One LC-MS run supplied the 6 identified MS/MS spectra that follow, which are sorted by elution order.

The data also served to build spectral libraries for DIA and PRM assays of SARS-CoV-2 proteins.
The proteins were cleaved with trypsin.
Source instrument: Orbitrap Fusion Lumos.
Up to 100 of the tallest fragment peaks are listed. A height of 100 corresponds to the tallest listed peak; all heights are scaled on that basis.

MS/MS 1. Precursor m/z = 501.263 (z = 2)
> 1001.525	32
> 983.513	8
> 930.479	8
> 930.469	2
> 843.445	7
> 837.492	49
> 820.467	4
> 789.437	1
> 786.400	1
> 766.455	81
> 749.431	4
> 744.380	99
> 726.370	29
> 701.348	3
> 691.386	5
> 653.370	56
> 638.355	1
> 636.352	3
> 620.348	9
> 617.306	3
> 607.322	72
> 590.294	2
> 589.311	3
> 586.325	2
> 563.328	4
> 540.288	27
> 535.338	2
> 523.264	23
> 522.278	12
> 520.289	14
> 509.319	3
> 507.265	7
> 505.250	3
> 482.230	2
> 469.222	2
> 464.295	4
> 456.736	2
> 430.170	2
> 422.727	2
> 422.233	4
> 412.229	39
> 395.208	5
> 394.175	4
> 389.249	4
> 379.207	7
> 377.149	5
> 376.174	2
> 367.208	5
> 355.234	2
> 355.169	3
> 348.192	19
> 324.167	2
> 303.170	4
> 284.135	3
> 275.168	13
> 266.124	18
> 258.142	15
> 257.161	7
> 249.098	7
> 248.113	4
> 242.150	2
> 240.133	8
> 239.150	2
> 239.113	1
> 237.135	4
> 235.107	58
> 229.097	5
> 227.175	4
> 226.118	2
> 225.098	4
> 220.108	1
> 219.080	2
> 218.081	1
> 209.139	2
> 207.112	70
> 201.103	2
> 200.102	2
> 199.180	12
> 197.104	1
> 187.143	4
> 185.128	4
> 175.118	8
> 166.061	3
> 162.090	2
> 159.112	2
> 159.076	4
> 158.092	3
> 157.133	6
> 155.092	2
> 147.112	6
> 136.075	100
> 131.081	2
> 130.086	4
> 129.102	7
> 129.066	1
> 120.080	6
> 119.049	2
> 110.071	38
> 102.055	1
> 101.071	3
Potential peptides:
1) ASVHSMITR [near certain]
Chemical formula: C41H72N14O13S | Explained intensity: 27% | Bonds covered: 7 of 8 | Precursor neutral mass: 1000.511 Da
Peak identities: [(110.071, "imm. H"), (131.081, "a2+"), (158.092, "y1-NH3+"), (159.076, "b2+"), (175.118, "y1+"), (240.133, "b3-H2O+"), (258.142, "b3+"), (324.167, "internal-SVH"), (367.208, "a4+"), (389.249, "y3+"), (395.208, "b4+"), (422.233, "y7++"), (456.736, "y8-H2O++"), (469.222, "internal-HSMI"), (482.230, "b5+"), (520.289, "y4+"), (589.311, "y5-H2O+"), (590.294, "y5-NH3+"), (607.322, "y5+"), (744.380, "y6+"), (843.445, "y7+"), (930.479, "y8+")]

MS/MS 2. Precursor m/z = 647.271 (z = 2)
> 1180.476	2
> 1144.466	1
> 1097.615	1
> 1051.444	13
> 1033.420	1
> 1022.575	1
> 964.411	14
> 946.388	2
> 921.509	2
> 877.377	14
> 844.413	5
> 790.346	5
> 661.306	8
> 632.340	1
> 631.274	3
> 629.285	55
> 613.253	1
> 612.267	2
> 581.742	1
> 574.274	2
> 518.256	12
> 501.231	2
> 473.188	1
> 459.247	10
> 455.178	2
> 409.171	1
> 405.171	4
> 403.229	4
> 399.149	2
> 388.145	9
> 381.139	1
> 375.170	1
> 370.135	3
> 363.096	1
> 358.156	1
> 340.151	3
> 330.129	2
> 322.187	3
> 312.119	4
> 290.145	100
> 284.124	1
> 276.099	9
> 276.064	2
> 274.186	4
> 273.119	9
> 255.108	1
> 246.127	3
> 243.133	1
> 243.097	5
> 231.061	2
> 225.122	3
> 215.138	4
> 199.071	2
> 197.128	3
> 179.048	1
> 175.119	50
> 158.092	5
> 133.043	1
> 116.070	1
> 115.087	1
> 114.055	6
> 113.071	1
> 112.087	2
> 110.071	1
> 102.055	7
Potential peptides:
1) (ac)-AESSSESDHFR [near certain]
Chemical formula: C52H76N16O23 | Explained intensity: 37% | Bonds covered: 10 of 10 | Precursor neutral mass: 1292.527 Da
Peak identities: [(102.055, "imm. E"), (110.071, "imm. H"), (112.087, "imm. R-NH3"), (114.055, "b1+"), (158.092, "y1-NH3+"), (175.119, "y1+"), (243.097, "b2+"), (312.119, "b3-H2O+"), (322.187, "y2+"), (330.129, "b3+"), (399.149, "b4-H2O+"), (459.247, "y3+"), (574.274, "y4+"), (581.742, "y10-H2O++"), (661.306, "y5+"), (790.346, "y6+"), (877.377, "y7+"), (964.411, "y8+"), (1051.444, "y9+"), (1180.476, "y10+")]

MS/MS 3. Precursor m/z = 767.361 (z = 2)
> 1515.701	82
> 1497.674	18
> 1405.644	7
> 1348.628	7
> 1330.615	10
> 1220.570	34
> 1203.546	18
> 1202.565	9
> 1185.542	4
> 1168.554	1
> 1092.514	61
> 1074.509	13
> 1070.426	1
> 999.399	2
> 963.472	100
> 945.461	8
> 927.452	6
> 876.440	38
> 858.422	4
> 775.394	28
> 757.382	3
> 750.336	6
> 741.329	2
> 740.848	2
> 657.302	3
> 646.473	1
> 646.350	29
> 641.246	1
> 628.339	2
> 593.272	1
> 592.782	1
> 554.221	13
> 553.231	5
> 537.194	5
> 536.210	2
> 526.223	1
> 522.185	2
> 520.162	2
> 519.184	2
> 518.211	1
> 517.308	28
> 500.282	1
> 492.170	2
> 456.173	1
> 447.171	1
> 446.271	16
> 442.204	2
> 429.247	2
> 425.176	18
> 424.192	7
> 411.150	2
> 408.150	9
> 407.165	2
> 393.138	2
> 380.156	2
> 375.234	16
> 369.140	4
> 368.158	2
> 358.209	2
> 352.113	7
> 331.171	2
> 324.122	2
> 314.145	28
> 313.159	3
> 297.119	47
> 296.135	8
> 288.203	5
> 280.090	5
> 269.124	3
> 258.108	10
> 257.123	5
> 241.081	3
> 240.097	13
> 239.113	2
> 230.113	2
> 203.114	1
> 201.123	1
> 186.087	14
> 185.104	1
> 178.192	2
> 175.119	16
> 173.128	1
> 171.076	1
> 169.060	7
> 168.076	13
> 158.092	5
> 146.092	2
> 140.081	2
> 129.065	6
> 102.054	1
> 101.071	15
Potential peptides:
1) QGQQESTEEAASLR [near certain]
Chemical formula: C60H100N20O27 | Explained intensity: 76% | Bonds covered: 13 of 13 | Precursor neutral mass: 1532.707 Da
Peak identities: [(101.071, "a1+"), (102.054, "imm. E"), (158.092, "a2+"), (168.076, "b2-H2O+"), (169.060, "b2-NH3+"), (173.128, "internal-SL-CO"), (175.119, "y1+"), (186.087, "b2+"), (201.123, "internal-SL"), (230.113, "internal-AAS"), (240.097, "internal-QE-H2O"), (257.123, "internal-QQ"), (258.108, "internal-QE"), (288.203, "y2+"), (296.135, "b3-H2O+"), (297.119, "b3-NH3+"), (314.145, "b3+"), (358.209, "y3-NH3+"), (375.234, "y3+"), (424.192, "b4-H2O+"), (425.176, "b4-NH3+"), (429.247, "y4-NH3+"), (442.204, "b4+"), (446.271, "y4+"), (447.171, "internal-ESTE"), (500.282, "y5-NH3+"), (517.308, "y5+"), (553.231, "b5-H2O+"), (554.221, "b5-NH3+"), (628.339, "y6-H2O+"), (641.246, "b6-NH3+"), (646.350, "y6+"), (757.382, "y7-H2O+"), (775.394, "y7+"), (858.422, "y8-H2O+"), (876.440, "y8+"), (945.461, "y9-H2O+"), (963.472, "y9+"), (999.399, "b9-H2O+"), (1070.426, "b10-H2O+"), (1074.509, "y10-H2O+"), (1092.514, "y10+"), (1202.565, "y11-H2O+"), (1203.546, "y11-NH3+"), (1220.570, "y11+"), (1330.615, "y12-H2O+"), (1348.628, "y12+"), (1405.644, "y13+")]

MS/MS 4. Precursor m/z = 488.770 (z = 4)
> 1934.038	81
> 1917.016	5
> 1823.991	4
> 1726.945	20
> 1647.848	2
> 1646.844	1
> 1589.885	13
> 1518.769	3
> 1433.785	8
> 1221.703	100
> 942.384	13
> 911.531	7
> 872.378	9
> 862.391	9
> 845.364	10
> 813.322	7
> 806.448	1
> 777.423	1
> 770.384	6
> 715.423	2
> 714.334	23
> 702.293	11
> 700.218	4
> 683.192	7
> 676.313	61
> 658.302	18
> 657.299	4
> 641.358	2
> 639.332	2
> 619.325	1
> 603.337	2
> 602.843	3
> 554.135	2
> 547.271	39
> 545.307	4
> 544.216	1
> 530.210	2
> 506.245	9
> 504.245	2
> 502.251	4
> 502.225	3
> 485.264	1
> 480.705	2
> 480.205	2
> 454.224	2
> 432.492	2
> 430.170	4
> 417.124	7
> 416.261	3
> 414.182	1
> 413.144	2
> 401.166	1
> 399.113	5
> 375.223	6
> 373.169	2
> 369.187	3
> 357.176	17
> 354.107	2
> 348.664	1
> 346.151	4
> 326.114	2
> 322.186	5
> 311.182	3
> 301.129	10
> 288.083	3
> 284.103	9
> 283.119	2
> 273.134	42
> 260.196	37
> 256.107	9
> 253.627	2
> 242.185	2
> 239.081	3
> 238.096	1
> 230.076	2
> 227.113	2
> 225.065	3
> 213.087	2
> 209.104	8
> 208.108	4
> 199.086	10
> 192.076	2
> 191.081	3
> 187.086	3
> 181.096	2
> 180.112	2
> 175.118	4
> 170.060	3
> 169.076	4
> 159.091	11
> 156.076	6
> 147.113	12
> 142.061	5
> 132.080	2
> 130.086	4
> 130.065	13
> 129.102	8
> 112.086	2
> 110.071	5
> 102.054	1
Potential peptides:
1) QPHRPDPGRPVGLEQLR [near certain]
Chemical formula: C84H138N30O24 | Explained intensity: 30% | Bonds covered: 10 of 16 | Precursor neutral mass: 1951.051 Da
Peak identities: [(102.054, "imm. E"), (110.071, "imm. H"), (112.086, "imm. R-NH3"), (175.118, "y1+"), (208.108, "b2-H2O+"), (311.182, "internal-PGR"), (346.151, "b3-NH3+"), (357.176, "b6-H2O++"), (369.187, "internal-RPD"), (416.261, "y3+"), (432.492, "y15++++"), (502.251, "b4-NH3+"), (506.245, "internal-HRPD"), (545.307, "y4+"), (602.843, "y11-NH3++"), (619.325, "b11++"), (639.332, "b12-NH3++"), (641.358, "y5-NH3+"), (714.334, "b6-NH3+"), (911.531, "y8+"), (1221.703, "y11+"), (1433.785, "y13+"), (1589.885, "y14+"), (1646.844, "b15-H2O+"), (1647.848, "b15-NH3+"), (1726.945, "y15+"), (1823.991, "y16+")]

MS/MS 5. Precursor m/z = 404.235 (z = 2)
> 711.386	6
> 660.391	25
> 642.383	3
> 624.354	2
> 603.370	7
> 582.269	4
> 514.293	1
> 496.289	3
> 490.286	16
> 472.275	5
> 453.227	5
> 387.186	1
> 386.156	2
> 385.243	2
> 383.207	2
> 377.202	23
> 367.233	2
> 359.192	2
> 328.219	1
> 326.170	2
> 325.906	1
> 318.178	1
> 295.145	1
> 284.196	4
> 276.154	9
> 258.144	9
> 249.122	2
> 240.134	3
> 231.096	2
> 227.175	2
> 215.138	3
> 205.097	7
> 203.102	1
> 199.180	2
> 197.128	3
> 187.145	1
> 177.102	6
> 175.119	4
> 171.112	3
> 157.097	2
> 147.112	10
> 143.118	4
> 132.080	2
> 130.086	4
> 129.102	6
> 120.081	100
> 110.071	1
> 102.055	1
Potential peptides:
1) FGILTEK [near certain]
Chemical formula: C38H62N8O11 | Explained intensity: 85% | Bonds covered: 6 of 6 | Precursor neutral mass: 806.455 Da
Peak identities: [(102.055, "imm. E"), (120.081, "imm. F"), (129.102, "y1-H2O+"), (130.086, "y1-NH3+"), (143.118, "internal-GI-CO"), (147.112, "y1+"), (171.112, "internal-GI"), (177.102, "a2+"), (187.145, "internal-LT-CO"), (197.128, "internal-LT-H2O"), (199.180, "internal-IL-CO"), (203.102, "internal-TE-CO"), (205.097, "b2+"), (215.138, "internal-LT"), (227.175, "internal-IL"), (231.096, "internal-TE"), (258.144, "y2-H2O+"), (276.154, "y2+"), (284.196, "internal-GIL"), (318.178, "b3+"), (328.219, "internal-ILT"), (359.192, "y3-H2O+"), (377.202, "y3+"), (385.243, "internal-GILT"), (472.275, "y4-H2O+"), (490.286, "y4+"), (603.370, "y5+"), (642.383, "y6-H2O+"), (660.391, "y6+")]

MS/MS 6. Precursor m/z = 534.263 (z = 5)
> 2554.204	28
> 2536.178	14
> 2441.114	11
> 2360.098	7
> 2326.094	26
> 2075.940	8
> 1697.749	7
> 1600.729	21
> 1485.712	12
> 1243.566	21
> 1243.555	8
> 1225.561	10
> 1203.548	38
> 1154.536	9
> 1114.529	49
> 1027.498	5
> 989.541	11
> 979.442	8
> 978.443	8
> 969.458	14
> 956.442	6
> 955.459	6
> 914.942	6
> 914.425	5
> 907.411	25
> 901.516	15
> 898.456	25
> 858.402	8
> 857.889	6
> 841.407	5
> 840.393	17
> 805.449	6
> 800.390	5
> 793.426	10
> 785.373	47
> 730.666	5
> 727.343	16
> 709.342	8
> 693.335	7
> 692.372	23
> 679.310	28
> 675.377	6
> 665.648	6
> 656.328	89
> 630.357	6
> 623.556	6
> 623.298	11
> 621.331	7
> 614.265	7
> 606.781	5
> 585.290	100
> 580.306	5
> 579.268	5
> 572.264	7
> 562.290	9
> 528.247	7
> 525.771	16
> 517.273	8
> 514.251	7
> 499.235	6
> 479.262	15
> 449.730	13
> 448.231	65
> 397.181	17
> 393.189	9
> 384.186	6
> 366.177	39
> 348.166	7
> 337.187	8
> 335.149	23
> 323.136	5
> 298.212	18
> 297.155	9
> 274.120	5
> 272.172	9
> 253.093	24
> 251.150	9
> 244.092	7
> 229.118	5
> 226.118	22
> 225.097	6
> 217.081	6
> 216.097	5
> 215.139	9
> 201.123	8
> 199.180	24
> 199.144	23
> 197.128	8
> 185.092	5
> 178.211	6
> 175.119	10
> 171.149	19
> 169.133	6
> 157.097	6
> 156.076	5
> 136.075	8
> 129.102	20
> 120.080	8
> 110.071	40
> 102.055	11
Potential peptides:
1) ILDHLTM(ox)IDNKNESELEAHLC(cam)R [near certain]
Chemical formula: C111H183N33O39S2 | Explained intensity: 62% | Bonds covered: 20 of 21 | Precursor neutral mass: 2666.279 Da
Peak identities: [(102.055, "imm. E"), (110.071, "imm. H"), (175.119, "y1+"), (197.128, "internal-LT-H2O"), (199.180, "a2+"), (201.123, "internal-LD-CO"), (215.139, "internal-LT"), (216.097, "internal-NE-CO"), (217.081, "internal-ES"), (225.097, "internal-DH-CO"), (229.118, "internal-LD"), (244.092, "internal-NE"), (251.150, "internal-HL"), (253.093, "internal-DH"), (274.120, "internal-LC(cam)"), (335.149, "y2+"), (366.177, "internal-LDH"), (384.186, "y6-H2O++"), (393.189, "y6++"), (448.231, "y3+"), (449.730, "y7++"), (479.262, "b4+"), (499.235, "internal-HLTM(ox)"), (514.251, "y8++"), (525.771, "b9-H2O++"), (572.264, "y14+++"), (585.290, "y4+"), (656.328, "y5+"), (675.377, "b6-H2O+"), (679.310, "y11++"), (785.373, "y6+"), (800.390, "y13++"), (857.889, "y14++"), (898.456, "y7+"), (914.425, "y15++"), (979.442, "y16-NH3++"), (1027.498, "y8+"), (1114.529, "y9+"), (1154.536, "y19-H2O++"), (1225.561, "y10-H2O+"), (1243.566, "y10+"), (1485.712, "y12+"), (1697.749, "y14-NH3+"), (2075.940, "y17+"), (2326.094, "y19+"), (2441.114, "y20+"), (2536.178, "y21-H2O+"), (2554.204, "y21+")]